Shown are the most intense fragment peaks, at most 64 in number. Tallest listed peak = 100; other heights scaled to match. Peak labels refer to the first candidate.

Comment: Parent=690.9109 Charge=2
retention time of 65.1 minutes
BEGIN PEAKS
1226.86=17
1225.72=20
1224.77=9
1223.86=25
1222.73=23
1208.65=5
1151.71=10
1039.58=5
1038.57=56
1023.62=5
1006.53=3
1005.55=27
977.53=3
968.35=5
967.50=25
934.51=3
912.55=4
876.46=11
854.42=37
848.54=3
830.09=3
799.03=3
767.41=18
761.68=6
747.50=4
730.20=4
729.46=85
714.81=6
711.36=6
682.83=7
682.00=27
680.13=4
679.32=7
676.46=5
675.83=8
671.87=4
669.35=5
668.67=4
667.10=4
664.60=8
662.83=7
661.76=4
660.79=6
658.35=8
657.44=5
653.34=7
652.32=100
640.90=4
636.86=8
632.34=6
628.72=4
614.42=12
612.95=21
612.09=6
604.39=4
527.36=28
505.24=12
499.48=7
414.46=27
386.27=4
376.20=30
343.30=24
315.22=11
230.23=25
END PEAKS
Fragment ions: y1 376.20 | y2 505.24 | y3 652.32 | y4 767.41 | y5 854.42 | y6 967.50 | y7 1038.57 | b1 343.30 | b2 414.46 | b3 527.36 | b4 614.42 | b5 729.46 | b6 876.46 | b7 1005.55 | b5-H2O 711.36 | a1 315.22 | a2 386.27 | a3 499.48 | a6 848.54 | a7 977.53 | parent-H2O++ 682.00 | y3 isotope 653.34 | y6 isotope 968.35 | b7 isotope 1006.53 | y7 isotope 1039.58
Peptide: (tmt)-LALSDFEK(tmt), 99%
Chemical formula: C58[13C]8H107N11[15N]2O18; Calculated monoisotopic mass: 1379.8066 Da; Error: +0.5 ppm; Intensity explained: 65%; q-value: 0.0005; Residues whose order the peaks leave open: none

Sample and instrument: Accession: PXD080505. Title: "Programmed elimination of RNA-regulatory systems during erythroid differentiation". Species in the dataset: Homo sapiens and Mus musculus. The sample: material: sorted blood reticulocytes; method: TMT multiplexed, SPS-MS3 with FAIMS; fraction: BPRP fraction 11. Digestion: trypsin. Fragmentation mode: CID. MS2 resolution: low (0.5 m/z tolerance).